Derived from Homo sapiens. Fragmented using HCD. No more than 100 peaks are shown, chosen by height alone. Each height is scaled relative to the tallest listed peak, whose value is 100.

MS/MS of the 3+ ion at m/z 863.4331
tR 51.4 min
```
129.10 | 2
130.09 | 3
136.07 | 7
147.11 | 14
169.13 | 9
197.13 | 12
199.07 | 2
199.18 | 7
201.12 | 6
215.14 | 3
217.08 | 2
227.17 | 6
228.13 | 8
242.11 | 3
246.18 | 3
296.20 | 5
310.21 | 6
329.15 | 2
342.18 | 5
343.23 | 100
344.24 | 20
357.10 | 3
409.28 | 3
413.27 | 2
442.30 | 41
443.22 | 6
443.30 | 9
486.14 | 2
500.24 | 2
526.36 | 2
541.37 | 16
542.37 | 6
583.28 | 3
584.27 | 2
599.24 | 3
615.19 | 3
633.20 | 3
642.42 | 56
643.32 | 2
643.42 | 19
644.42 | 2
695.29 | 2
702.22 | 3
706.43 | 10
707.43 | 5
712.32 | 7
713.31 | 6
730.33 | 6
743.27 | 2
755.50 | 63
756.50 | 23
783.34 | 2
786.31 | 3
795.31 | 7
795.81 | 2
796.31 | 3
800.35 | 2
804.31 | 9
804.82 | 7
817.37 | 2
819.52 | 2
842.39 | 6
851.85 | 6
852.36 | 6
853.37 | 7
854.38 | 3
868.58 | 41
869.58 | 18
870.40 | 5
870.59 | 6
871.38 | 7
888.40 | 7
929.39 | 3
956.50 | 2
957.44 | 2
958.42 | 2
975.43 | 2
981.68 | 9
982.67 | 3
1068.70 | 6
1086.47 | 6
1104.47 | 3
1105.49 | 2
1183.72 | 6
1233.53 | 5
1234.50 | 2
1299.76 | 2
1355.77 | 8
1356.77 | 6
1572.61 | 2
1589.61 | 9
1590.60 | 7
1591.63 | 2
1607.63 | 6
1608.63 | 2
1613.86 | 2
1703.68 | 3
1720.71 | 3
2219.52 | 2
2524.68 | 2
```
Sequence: INNTGTESASEEGDDSLLITVVPVK
Confidence: 99%
Elemental formula: C109H182N28O44; Calculated mass: 2587.2865 Da; Error: -3.5 ppm; From protein: Nexilin (NEXN, Q0ZGT2); Taxon: Homo sapiens; Measured neutral mass: 2587.277 Da; Order not shown by the fragments: I1-N2, T6-E7, G13-D14
Annotation:
147.11 → y1 +K
246.18 → y2 +V
343.23 → y3 +P
442.30 → y4 +V
541.37 → y5 +V
642.42 → y6 +T
755.50 → y7 +I
868.58 → y8 +L
981.68 → y9 +L
1068.70 → y10 +S
1183.72 → y11 +D
1355.77 → y13 +GD
1613.86 → y15 +EE
228.13 → b2 +IN
342.18 → b3 +N
443.22 → b4 +T
500.24 → b5 +G
730.33 → b7 +TE
817.37 → b8 +S
888.40 → b9 +A
975.43 → b10 +S
1104.47 → b11 +E
1233.53 → b12 +E
1607.63 → b16
1720.71 → b17 +L
129.10 → y1-H2O
130.09 → y1-NH3
583.28 → b6-H2O
584.27 → b6-NH3
712.32 → b7-H2O
713.31 → b7-NH3
800.35 → b8-NH3
870.40 → b9-H2O
871.38 → b9-NH3
958.42 → b10-NH3
1086.47 → b11-H2O
1589.61 → b16-H2O
1703.68 → b17-NH3
169.13 → internal VP-CO
197.13 → internal VP
199.07 → internal ES-H2O
199.18 → internal LL-CO
201.12 → internal SL
215.14 → internal IT
217.08 → internal ES
227.17 → internal LL
296.20 → internal VVP
413.27 → internal ITVV
344.24 → y3 isotope
443.30 → y4 isotope
542.37 → y5 isotope
643.42 → y6 isotope
644.42 → y6 2nd isotope
756.50 → y7 isotope
869.58 → y8 isotope
870.59 → y8 2nd isotope
1356.77 → y13 isotope
1608.63 → b16 isotope